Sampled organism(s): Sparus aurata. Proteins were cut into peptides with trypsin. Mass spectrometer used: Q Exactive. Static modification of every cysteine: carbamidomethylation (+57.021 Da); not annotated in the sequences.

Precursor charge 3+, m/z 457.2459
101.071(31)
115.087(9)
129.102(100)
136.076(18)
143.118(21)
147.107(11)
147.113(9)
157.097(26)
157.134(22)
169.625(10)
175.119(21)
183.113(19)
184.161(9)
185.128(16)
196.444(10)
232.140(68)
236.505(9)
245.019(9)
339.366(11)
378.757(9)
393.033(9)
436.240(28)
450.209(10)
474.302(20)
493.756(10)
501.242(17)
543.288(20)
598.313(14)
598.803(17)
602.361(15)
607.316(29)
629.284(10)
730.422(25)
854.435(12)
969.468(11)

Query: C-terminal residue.
Arginine, symbol R.

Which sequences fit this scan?
GVQVDTLRPGDGR - 0.99

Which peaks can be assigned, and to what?
- 101.071: immonium Q
- 129.102: a2
- 157.097: b2
- 175.119: y1
- 232.140: y2
- 436.240: y8++
- 493.756: y9++
- 501.242: y5
- 543.288: y10++
- 598.313: b12++
- 598.803: y11-NH3++
- 607.316: y11++
- 969.468: y9-NH3

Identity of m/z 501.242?
That peak, m/z 501.242, is y5: the last 5 residues (PGDGR), charge 1+.

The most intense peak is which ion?
The peak at m/z 129.102 is a2: the first 2 residues (GV), charge 1+, minus CO.

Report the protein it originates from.
peptidylprolyl isomerase (LOC115572251, A0A671TUY9), residues 2 to 14.